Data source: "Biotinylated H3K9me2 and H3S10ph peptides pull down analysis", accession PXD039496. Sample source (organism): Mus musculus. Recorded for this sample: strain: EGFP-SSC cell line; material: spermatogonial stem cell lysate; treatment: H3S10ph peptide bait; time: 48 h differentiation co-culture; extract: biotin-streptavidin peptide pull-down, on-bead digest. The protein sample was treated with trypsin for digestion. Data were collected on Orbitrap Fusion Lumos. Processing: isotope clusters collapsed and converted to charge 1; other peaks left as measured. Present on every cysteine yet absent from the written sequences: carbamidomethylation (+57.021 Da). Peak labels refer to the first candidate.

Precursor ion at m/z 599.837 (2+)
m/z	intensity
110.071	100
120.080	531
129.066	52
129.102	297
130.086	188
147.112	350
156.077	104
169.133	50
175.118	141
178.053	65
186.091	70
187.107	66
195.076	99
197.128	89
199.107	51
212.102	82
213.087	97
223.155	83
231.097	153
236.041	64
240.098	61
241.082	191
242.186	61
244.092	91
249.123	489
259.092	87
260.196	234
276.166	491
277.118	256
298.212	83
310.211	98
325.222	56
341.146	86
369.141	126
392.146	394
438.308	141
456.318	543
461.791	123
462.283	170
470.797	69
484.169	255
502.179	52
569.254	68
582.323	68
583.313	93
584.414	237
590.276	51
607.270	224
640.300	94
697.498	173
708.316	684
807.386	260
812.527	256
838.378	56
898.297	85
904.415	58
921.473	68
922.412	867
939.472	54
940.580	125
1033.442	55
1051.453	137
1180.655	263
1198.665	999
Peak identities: {"y1": 147.11, "y2": 260.20, "y4": 456.32, "y5": 584.41, "y6": 697.50, "y7": 812.53, "y8": 940.58, "y8^2": 470.80, "b2": 259.09, "b4": 502.18, "b8": 939.47, "y1-H2O": 129.10, "y1-NH3": 130.09, "y2-H2O": 242.19, "y4-H2O": 438.31, "y8-H2O^2": 461.79, "y8-NH3^2": 462.28, "b2-H2O": 241.08, "b3-H2O": 369.14, "b4-H2O": 484.17, "b8-H2O": 921.47, "a2": 231.10, "prec": 1198.67, "int(PVI)": 310.21, "int(KPV)": 325.22}
Peptide candidates:
1) EEQDIKPVIK [very high]
Modified residues: none | Backbone bonds with an ion: 7 of 9 | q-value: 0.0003 | Protein's organism: Mus musculus | Precursor neutral mass: 1197.659 Da | Order taken from the database: P7-V8